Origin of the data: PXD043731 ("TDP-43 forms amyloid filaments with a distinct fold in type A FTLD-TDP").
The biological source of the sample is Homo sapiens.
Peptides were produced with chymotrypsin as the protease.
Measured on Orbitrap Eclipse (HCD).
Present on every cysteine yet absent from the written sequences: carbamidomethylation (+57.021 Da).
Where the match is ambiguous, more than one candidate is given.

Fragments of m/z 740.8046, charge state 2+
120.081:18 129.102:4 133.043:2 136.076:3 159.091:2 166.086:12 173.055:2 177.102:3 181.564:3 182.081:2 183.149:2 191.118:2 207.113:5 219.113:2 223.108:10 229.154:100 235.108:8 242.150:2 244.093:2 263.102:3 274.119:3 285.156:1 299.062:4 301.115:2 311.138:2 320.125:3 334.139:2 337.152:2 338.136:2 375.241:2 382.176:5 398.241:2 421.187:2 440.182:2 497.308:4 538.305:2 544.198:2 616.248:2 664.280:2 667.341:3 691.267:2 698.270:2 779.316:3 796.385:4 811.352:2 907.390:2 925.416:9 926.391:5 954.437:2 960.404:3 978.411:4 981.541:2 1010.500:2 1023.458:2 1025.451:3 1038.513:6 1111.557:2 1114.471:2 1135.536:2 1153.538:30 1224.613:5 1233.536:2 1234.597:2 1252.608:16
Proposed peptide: AYFAGGDAGDAFDGF [very likely]
Calculated mass: 1479.5943 Da | Bonds covered: 5 of 14 | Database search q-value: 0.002 | From protein: Fibrinogen gamma chain (FGG, P02679) | Location: 305-319 | Species: Homo sapiens | Precursor neutral mass: 1479.595 Da
Fragment assignments:
120.081	Imm-F
166.086	y1
223.108	y2
235.108	b2
382.176	b3
207.113	a2
136.076	Imm-Y
320.125	y3-H2O
301.115	int. AGGD
338.136	y3
244.093	int. GDA
334.139	int. DAF
Probably mixed in: KVFYEEELDVPL (2+), giving y2 229.154, b3 375.241, b4 538.305, b5 667.341, b6 796.385, b8 1038.513, b9 1153.538, b10 1252.608